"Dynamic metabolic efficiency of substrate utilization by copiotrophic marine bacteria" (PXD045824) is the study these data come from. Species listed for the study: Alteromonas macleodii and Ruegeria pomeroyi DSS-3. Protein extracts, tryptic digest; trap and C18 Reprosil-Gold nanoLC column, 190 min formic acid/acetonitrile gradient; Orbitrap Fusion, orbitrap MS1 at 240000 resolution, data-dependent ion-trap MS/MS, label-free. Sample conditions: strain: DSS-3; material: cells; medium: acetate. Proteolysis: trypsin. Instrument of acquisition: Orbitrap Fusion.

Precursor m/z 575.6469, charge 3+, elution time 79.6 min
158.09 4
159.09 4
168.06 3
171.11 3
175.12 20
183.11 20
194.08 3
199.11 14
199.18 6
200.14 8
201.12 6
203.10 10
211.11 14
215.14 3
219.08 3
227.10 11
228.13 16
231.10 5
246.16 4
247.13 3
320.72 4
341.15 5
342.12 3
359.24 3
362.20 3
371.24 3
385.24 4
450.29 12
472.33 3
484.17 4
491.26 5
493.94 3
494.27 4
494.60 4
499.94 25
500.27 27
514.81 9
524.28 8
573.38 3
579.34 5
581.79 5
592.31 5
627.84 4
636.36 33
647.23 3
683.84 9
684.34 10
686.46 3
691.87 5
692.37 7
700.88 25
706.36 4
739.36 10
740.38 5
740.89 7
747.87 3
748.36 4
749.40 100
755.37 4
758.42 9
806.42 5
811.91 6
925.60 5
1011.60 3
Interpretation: LNPENEEGRLTLIAR (confidence 99%)
Modified residues: none
Calculated monoisotopic mass: 1723.9217 Da
Precursor mass error: -1.6 ppm
Intensity explained: 67%
Source protein: Phospho-2-dehydro-3-deoxyheptonate aldolase (SPO1942, Q5LS28)
Residues: 315-329
Organism: Ruegeria pomeroyi
Measured neutral mass: 1723.919 Da
Explained peaks: y(13)²⁺ (749.40) | y(11)²⁺ (636.36) | y(13)³⁺ isotope (500.27) | y(13)³⁺ (499.94) | y(12)²⁺ (700.88) | y(1) (175.12) | b(2) (228.13) | b(2)-NH3 (211.11) | internal PE-CO (199.11) | y(8)²⁺ (450.29) | internal PE (227.10) | y(9)²⁺ (514.81) | a(2) (200.14) | y(13)-NH3²⁺ (740.89) | y(12)-NH3²⁺ (692.37) | internal NPE (341.15) | y(10)²⁺ (579.34) | y(14)²⁺ (806.42) | y(12)-H2O²⁺ (691.87) | y(11)-NH3²⁺ (627.84) | y(2) (246.16) | y(1)-NH3 (158.09) | internal RLT (371.24) | y(6) (686.46) | y(5) (573.38) | internal LT (215.14) | y(3) (359.24) | y(9)-NH3 (1011.60) | y(4) (472.33)